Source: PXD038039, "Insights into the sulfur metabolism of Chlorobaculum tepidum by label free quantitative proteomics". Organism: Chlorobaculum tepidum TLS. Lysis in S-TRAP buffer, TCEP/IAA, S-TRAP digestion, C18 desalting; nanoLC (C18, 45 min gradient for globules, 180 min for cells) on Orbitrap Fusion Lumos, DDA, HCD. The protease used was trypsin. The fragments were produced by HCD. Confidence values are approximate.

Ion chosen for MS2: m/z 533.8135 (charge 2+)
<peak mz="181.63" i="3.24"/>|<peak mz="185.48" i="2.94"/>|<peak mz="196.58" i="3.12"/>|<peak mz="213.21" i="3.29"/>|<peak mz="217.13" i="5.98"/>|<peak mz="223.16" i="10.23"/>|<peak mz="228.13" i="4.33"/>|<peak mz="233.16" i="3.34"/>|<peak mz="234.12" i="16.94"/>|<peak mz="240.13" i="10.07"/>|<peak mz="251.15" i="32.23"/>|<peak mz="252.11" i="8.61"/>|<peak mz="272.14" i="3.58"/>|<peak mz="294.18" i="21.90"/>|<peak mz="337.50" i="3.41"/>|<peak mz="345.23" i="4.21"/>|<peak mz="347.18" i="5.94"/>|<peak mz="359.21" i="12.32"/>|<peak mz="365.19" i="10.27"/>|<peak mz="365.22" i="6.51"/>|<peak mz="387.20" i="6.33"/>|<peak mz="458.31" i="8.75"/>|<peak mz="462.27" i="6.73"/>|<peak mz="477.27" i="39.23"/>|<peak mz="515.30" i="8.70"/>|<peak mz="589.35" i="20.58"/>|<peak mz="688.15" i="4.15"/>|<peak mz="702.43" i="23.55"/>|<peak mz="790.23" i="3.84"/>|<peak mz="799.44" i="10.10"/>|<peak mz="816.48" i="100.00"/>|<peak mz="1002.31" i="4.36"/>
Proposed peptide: IHNIMLGLR
Estimated confidence: confident, 99%
Other possibilities: -
Modifications: none | Elemental formula: C47H83N15O11S | Precursor mass error: +0.7 ppm | Intensity explained: 68% | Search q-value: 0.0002 | Protein: Hemagglutinin-related protein (CT0068, Q8KGA0) | Observed mass: 1065.612 Da | Peptide ends: one end was not made by the enzyme | Order not fixed by the main ion series: G7-R9
Ion assignments: a2 223.16 | internal NI 228.13 | b2 251.15 | internal HN 252.11 | y3 345.23 | b3-H2O 347.18 | b3 365.19 | y4 458.31 | y8²⁺ 477.27 | y5 589.35 | y6 702.43 | y7-NH3 799.44 | y7 816.48